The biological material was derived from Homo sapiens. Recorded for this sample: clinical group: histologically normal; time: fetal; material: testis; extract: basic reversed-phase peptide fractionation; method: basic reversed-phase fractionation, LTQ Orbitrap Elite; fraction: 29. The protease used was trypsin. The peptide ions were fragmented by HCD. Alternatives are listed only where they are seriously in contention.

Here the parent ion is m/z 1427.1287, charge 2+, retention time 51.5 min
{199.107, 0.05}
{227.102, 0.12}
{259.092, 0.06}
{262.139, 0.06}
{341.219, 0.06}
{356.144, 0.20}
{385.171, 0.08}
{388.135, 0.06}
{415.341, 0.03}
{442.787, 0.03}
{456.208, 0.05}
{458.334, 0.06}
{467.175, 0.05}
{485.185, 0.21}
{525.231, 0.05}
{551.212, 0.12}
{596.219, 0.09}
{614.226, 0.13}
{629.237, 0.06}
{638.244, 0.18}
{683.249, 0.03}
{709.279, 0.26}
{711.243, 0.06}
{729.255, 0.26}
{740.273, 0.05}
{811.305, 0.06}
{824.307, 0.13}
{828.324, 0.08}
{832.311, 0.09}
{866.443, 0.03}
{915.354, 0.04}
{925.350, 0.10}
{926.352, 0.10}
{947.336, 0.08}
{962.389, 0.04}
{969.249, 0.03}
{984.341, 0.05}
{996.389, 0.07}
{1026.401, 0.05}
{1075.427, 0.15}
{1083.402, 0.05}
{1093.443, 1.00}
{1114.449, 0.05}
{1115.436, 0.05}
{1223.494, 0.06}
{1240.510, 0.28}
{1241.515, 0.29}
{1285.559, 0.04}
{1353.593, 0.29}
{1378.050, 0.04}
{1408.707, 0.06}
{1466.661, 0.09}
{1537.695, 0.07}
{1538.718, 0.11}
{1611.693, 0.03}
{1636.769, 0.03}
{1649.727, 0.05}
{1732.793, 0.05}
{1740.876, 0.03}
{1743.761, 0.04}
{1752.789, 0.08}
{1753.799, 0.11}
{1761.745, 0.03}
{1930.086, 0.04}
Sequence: GSEPEEEEDVSQAILFPATDASC[Carbamidomethyl]EDK
Probability: 0.99
Runners-up: -
From protein: Inhibin alpha chain (INHA, P05111) | Precursor neutral mass: 2852.243 Da
Annotation:
262.139	y2 +DK
551.212	y4 +C[Carbamidomethyl]E
638.244	y5 +S
709.279	y6 +A
824.307	y7 +D
925.350	y8 +T
996.389	y9 +A
1093.443	y10 +P
1240.510	y11 +F
1353.593	y12 +L
1466.661	y13 +I
1752.789	y16 +SQA
629.237	b6
1075.427	y10-H2O
1223.494	y11-NH3
740.273	b7-H2O
984.341	b9-H2O
1083.402	b10-H2O
1743.761	b16-NH3
199.107	int EP-CO
227.102	int EP
259.092	int EE
356.144	int EPE
385.171	int PATD
388.135	int EEE
456.208	int PATDA
485.185	int EPEE
614.226	int PEEEE
729.255	int PEEEED
926.352	y8 iso1
1241.515	y11 iso1
1753.799	y16 iso1